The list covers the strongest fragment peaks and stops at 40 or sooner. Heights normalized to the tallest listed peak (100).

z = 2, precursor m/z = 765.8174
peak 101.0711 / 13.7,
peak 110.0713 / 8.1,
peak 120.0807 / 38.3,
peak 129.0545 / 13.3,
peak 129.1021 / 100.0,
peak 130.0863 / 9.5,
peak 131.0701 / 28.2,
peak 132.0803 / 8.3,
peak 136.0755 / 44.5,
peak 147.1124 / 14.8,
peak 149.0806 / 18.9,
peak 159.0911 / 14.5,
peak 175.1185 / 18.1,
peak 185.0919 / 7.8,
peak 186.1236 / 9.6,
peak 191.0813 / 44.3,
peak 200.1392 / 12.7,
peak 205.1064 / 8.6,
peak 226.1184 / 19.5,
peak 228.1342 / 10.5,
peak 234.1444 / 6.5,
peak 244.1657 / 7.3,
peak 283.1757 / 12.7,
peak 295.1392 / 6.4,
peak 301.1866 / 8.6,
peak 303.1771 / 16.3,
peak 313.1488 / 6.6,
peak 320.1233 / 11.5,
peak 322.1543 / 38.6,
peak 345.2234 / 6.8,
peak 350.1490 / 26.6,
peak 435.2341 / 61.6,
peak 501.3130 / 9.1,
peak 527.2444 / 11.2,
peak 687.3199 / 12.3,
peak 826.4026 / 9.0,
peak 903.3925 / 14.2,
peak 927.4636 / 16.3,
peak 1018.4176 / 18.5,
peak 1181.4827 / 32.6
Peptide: YWYDSEHDPYR
Posterior probability: 99%
Lower-ranked matches: none close
Molecular formula: C71H87N17O22
Explained intensity: 37%
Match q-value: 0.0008
From protein: Protein transport protein Sec16A (Sec16a, E9QAT4)
Location: 1306-1316
Taxon: Mus musculus
Annotated peaks:
imm H	110.0713
imm Y	136.0755
imm W	159.0911
y1+	175.1185
a2+	322.1543
b2+	350.1490
y3+	435.2341
y5+	687.3199
y7+	903.3925
y8+	1018.4176
y9+	1181.4827

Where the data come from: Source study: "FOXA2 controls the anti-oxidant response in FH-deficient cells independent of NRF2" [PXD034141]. Origin (species): Mus musculus. The sample: strain: Fh1fl/fl cell line; material: cells; genotype: wild type (Fh1 floxed); time: 48 hours culture; extract: RIME immunoprecipitation, on-bead tryptic digest. The sample was digested using trypsin. The fragmentation method was HCD, and the measurements were made on Q Exactive HF.